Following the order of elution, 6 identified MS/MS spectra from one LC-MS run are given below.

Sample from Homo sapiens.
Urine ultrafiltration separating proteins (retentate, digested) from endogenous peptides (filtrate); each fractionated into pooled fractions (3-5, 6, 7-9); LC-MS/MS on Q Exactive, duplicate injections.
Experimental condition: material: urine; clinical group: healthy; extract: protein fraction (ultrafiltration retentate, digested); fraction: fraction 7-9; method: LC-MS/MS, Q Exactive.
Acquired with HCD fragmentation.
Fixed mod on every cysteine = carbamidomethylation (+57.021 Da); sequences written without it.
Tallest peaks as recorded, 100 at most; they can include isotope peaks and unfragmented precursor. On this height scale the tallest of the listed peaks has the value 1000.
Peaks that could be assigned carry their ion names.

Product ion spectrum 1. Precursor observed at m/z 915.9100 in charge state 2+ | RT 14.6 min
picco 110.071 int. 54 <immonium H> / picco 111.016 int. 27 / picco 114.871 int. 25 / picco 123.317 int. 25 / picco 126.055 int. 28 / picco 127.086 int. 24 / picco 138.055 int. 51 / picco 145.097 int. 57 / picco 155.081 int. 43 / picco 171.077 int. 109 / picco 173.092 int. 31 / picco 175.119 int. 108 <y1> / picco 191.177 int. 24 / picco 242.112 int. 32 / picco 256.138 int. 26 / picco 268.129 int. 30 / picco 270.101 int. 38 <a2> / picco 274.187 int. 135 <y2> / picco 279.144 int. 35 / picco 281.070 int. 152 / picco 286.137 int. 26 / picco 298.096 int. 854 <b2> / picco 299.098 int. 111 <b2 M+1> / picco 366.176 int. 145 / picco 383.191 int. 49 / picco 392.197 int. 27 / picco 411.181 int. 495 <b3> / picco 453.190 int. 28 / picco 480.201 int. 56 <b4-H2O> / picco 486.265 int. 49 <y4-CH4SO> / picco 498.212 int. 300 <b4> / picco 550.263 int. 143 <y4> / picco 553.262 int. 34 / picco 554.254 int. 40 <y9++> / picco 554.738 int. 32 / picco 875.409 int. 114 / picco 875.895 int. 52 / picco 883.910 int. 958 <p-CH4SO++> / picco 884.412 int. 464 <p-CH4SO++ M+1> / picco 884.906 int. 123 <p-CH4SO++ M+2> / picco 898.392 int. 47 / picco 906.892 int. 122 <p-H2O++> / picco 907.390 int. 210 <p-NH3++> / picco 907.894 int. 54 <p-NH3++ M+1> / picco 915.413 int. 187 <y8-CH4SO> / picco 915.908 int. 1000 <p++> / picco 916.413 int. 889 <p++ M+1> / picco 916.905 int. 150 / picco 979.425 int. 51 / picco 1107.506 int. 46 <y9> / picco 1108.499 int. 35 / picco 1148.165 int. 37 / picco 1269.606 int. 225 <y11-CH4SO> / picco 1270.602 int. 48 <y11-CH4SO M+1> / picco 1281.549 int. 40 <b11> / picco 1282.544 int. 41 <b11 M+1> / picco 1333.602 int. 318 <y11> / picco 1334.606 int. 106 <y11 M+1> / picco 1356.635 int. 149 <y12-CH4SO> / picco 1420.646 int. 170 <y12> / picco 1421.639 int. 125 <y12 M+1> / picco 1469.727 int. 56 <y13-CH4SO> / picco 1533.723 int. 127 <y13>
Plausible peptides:
1) CHLSPEKNAEDM[Oxidation]EVR: very high
Mods: oxidation on M12; Bonds covered: 7 of 14; Order not fixed by the main ion series: C1-H2, P5-E6, K7-D11, M12-E13

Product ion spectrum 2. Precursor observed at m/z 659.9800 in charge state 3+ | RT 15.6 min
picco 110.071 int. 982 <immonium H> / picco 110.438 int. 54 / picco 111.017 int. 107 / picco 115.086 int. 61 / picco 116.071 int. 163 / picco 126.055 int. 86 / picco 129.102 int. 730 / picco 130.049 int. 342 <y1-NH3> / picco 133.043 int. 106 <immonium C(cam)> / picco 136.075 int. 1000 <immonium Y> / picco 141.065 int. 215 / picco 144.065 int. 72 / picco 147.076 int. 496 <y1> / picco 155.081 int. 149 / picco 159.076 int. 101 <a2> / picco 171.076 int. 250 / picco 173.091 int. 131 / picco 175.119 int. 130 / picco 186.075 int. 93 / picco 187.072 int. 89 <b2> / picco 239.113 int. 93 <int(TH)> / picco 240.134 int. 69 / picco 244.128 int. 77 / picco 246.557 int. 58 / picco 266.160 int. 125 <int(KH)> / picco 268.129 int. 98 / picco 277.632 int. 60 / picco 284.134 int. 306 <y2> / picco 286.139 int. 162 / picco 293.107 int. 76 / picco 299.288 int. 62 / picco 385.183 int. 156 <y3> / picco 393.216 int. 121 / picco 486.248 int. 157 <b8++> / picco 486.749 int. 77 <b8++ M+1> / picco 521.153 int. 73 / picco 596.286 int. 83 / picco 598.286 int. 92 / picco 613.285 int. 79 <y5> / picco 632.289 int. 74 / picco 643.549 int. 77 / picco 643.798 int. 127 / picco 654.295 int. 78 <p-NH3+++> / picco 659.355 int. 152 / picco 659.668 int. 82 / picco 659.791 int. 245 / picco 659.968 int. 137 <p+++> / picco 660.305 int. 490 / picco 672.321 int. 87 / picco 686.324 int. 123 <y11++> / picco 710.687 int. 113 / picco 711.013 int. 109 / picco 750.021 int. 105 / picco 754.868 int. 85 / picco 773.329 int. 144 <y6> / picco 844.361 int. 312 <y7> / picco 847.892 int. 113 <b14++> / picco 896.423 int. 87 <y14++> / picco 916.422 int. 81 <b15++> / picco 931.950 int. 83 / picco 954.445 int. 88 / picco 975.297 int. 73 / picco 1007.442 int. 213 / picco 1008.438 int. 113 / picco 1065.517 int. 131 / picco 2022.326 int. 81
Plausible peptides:
1) ADYEKHKVYACEVTHQ: high
Mods: only the fixed ones; Bonds covered: 9 of 15; Order not fixed by the main ion series: A1-D2, Y3-K5, H6-V8, E12-V13

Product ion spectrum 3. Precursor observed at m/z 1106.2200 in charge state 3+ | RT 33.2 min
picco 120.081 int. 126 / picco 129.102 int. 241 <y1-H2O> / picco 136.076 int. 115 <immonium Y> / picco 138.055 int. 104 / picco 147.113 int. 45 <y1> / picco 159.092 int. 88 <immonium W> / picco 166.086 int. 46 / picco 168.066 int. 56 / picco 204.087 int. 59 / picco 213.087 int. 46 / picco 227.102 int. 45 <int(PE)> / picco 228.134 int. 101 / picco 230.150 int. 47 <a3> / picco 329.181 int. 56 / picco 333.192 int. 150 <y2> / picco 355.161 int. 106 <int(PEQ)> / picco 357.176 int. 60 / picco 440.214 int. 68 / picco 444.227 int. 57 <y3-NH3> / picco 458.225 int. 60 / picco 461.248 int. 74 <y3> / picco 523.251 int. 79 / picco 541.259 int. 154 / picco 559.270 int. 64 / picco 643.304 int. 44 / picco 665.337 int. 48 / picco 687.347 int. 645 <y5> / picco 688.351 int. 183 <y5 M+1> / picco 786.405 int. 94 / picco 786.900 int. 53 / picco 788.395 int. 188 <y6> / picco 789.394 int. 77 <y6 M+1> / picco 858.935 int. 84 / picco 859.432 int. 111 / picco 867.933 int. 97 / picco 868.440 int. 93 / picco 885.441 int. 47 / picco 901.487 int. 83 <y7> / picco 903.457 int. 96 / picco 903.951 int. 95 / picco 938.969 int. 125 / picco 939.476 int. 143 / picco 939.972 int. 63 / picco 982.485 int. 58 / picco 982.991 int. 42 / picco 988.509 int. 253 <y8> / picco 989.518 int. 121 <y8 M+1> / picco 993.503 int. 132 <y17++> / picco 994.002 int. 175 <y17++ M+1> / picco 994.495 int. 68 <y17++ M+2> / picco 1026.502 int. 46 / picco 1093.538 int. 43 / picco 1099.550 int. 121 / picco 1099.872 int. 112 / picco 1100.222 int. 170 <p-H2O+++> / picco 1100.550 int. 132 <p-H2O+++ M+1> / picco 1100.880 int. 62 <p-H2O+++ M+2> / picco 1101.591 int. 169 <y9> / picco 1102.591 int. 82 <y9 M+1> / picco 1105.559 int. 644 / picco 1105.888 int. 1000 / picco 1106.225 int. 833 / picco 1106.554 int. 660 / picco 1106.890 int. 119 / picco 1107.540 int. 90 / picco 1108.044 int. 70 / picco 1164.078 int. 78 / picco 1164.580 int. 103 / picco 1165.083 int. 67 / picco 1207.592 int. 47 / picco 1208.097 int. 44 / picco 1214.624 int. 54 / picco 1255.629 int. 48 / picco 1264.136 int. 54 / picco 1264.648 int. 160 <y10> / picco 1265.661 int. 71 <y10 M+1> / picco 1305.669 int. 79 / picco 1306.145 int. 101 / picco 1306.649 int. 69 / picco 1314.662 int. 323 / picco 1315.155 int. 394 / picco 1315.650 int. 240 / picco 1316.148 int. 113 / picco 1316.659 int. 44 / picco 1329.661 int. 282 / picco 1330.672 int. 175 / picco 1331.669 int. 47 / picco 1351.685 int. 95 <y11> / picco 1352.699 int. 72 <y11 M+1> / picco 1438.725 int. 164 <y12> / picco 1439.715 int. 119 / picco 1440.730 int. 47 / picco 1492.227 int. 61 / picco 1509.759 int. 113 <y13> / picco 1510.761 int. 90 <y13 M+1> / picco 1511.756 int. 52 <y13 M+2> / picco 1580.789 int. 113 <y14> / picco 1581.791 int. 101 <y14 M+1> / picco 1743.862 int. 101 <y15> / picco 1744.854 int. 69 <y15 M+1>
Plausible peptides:
1) TGVETTTPSKQSNNKYAASSYLSLTPEQWK: very high
Mods: none; Bonds covered: 15 of 29; Order not fixed by the main ion series: T1-N13, N14-K15, P26-E27

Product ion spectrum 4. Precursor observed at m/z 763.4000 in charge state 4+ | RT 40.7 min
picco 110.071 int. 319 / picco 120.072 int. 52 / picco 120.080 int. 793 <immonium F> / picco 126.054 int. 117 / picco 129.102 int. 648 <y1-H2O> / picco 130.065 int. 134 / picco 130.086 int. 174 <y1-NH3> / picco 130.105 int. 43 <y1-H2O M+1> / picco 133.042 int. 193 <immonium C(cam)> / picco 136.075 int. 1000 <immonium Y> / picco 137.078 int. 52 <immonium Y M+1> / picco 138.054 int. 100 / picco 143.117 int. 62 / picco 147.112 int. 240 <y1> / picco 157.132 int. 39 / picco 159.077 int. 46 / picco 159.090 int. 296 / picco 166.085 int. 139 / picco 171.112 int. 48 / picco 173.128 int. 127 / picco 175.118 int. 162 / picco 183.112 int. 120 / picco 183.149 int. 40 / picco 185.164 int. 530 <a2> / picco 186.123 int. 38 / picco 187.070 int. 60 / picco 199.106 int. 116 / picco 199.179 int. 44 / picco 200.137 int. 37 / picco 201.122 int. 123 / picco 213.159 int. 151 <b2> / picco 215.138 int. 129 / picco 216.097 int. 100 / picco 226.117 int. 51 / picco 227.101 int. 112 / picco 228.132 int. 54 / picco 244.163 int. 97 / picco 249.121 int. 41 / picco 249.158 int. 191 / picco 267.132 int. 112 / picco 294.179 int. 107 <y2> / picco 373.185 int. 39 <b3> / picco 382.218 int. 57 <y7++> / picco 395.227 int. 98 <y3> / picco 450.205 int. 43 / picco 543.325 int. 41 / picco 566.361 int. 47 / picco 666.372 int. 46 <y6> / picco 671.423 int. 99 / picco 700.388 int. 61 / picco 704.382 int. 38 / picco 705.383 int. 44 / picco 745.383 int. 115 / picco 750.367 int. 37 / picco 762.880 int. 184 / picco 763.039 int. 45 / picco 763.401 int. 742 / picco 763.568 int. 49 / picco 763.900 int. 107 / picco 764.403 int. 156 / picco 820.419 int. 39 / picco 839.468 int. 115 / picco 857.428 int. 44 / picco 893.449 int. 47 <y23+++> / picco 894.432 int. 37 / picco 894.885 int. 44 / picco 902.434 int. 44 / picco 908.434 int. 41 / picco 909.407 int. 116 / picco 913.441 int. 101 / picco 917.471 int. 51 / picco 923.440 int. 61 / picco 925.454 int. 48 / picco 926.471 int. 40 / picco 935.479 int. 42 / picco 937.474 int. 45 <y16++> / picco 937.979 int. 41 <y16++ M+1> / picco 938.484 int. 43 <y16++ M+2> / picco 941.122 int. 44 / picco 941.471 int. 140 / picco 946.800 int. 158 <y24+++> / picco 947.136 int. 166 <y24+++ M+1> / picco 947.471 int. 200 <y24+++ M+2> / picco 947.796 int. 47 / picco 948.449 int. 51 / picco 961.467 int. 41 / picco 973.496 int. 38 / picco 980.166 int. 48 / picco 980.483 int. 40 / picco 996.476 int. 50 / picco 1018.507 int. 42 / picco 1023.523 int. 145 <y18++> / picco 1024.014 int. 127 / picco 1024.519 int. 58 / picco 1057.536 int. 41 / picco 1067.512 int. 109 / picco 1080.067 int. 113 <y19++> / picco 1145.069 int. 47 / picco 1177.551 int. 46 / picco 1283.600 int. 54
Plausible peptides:
1) LVCYNNKITASYEDRVTFLPTGITFK: high
Mods: only the fixed ones; Bonds covered: 10 of 25; Order not fixed by the main ion series: L1-V2, Y4-K7, T9-A10, S11-L19, T21-I23

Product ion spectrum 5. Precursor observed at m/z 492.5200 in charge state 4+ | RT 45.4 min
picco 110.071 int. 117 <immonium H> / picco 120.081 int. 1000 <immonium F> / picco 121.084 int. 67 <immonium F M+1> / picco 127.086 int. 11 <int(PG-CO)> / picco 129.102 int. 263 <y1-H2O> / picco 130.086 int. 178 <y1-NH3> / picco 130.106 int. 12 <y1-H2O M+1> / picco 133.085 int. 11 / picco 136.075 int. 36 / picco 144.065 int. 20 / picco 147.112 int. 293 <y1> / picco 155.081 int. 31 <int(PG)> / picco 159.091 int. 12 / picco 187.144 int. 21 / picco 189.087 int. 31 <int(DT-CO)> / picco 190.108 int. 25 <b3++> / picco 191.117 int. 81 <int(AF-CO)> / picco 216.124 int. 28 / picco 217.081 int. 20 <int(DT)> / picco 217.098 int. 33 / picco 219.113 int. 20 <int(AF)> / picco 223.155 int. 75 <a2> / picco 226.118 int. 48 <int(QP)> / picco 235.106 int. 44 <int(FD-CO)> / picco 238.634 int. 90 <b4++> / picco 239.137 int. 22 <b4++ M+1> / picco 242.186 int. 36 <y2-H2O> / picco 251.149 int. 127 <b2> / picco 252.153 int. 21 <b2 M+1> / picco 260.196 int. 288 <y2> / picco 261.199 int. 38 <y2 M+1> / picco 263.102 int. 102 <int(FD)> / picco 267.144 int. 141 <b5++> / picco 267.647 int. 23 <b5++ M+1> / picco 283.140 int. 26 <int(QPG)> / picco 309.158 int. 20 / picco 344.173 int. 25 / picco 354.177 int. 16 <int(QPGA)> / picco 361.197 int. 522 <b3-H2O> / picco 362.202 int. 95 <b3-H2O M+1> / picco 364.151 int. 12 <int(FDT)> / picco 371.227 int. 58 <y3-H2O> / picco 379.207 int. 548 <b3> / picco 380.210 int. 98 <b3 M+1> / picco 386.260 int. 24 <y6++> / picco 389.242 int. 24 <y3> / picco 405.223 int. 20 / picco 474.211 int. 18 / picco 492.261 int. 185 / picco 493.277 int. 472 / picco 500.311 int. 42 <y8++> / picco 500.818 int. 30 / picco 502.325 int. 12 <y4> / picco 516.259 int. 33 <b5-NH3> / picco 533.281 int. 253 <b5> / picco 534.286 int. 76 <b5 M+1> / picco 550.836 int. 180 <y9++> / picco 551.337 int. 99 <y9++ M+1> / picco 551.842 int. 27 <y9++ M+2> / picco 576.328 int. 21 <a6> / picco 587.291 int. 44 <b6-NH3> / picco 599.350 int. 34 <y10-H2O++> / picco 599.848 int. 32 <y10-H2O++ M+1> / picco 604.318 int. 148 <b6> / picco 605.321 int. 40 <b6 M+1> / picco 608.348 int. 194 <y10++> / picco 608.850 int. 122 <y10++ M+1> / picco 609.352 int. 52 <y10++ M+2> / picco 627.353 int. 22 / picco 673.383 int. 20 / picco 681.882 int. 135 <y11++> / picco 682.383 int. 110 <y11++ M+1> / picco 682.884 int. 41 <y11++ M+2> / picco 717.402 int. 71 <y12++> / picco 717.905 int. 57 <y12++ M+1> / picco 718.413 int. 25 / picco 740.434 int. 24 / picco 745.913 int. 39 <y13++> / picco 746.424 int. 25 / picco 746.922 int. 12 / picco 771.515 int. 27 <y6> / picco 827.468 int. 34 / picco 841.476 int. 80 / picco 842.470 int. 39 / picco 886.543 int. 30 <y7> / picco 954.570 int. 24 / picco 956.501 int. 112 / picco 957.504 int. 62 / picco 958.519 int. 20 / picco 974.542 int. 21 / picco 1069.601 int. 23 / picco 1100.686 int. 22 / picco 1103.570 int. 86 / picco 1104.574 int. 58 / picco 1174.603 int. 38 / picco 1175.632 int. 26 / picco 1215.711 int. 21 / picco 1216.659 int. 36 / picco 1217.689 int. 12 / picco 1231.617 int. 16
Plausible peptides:
1) HIQPGAFDTLDRLLELK with an M+1 precursor: high
Mods: none; Bonds covered: 14 of 16; Order not fixed by the main ion series: H1-I2, R12-L13

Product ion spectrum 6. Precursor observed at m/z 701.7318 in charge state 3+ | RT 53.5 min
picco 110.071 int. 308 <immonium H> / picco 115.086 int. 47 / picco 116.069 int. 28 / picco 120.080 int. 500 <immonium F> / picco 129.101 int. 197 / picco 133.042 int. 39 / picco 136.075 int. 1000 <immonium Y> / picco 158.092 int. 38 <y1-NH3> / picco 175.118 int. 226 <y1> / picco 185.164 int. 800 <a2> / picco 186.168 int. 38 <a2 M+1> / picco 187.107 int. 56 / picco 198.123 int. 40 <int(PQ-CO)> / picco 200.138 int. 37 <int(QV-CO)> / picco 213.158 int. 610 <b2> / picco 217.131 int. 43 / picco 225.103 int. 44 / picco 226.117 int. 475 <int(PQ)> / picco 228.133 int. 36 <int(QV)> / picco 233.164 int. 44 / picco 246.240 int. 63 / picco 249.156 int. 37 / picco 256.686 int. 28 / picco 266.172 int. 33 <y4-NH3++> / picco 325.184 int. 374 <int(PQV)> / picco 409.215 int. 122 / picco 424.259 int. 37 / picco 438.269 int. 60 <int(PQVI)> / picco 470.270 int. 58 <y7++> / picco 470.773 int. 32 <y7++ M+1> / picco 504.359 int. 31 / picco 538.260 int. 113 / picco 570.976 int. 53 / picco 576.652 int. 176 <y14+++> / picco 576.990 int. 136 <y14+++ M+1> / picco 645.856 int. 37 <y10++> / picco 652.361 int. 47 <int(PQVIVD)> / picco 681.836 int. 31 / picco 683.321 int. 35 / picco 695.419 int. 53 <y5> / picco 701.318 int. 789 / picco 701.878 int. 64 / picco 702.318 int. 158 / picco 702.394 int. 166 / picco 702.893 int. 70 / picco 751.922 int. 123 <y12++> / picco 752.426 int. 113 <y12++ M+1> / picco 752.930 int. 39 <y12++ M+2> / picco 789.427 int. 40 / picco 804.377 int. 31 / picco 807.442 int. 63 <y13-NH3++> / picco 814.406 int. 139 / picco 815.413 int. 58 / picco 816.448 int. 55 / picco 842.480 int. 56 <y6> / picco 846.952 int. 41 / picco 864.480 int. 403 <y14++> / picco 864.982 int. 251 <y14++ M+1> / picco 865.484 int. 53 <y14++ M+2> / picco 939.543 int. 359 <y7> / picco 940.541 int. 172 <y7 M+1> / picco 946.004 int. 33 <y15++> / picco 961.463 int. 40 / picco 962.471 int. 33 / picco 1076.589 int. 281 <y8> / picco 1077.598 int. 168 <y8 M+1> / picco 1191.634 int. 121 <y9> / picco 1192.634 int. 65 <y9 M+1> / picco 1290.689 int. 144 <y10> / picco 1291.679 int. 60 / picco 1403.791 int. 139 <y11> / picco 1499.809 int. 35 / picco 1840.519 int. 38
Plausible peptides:
1) VLYPQVIVDHPFFFLIR: very high
Mods: none; Bonds covered: 11 of 16; Order not fixed by the main ion series: V1-L2, P4-Q5, F13-I16